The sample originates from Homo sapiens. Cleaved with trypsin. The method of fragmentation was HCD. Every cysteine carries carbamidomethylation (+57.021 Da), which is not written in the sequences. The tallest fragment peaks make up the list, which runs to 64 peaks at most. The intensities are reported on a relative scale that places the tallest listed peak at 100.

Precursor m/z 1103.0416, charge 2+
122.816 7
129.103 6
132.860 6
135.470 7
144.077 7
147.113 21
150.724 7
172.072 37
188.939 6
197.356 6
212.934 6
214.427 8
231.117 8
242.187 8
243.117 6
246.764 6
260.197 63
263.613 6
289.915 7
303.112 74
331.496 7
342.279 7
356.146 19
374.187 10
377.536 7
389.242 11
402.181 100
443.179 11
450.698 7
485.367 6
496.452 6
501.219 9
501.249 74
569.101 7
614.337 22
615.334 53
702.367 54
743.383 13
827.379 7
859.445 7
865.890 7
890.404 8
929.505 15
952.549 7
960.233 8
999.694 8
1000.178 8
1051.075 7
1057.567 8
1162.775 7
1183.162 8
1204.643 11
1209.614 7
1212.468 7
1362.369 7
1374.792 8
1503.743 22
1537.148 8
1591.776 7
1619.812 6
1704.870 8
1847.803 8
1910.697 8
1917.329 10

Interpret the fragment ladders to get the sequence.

The precursor's neutral mass is 2204.069 Da, given m/z 1103.0416 and charge 2+.

y fragments, read from the C-terminus, starting with one water and one proton (19.018):
y1 147.113: +128.095 = K
y2 260.197: +113.084 = L/I
y3 389.242: +129.045 = E
y5 615.334: +226.092 = possibly E + P
y6 702.367: +87.033 = S
y8 929.505: +227.138 = possibly A + R, or L/I + N, or Q + V
y9 1057.567: +128.062 = Q
y10 1204.643: +147.076 = F
y? 1591.776: +387.133 = unidentified residues
Delta (MH+ - last y): 613.30 = unidentified residues

Take a proton (1.007) as the start and read the b series from the N-terminus:
b? 172.072: +171.065 = possibly G + N
b? 303.112: +131.040 = M
b? 402.181: +99.069 = V
b? 501.249: +99.068 = V
b? 614.337: +113.088 = L/I
b? 743.383: +129.046 = E

From b 743.383, y 1204.643 and the neutral mass: 258.06 = unidentified residues

Reading, N- to C-terminus: {171.065}MVVLE{258.06}FQ{227.138}S{226.092}ELK (unresolved stretches are given as masses). Mass does not tell L from I, so L stands for either.

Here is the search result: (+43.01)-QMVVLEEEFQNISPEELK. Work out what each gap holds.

Gap 171.065 -> (+43.01)-Q (171.064)
Gap 258.06 -> EE (258.085)
Gap 227.138 -> NI (227.127)
Gap 226.092 -> PE (226.095)
Total: 2204.067 Da calculated, 2204.069 Da from the precursor.

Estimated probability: 99%
Peak labels: y1 at 147.11, y2 at 260.20, y3 at 389.24, y5 at 615.33, y6 at 702.37, y8 at 929.51, y9 at 1057.57, y10 at 1204.64, y13 at 1591.78, b1 at 172.07, b2 at 303.11, b3 at 402.18, b4 at 501.25, b5 at 614.34, b6 at 743.38, b12 at 1503.74, y1-H2O at 129.10, y2-H2O at 242.19, a1 at 144.08, a3 at 374.19, internal-MV at 231.12, internal-PEE at 356.15, internal-SPEE at 443.18, internal-LEEE at 501.22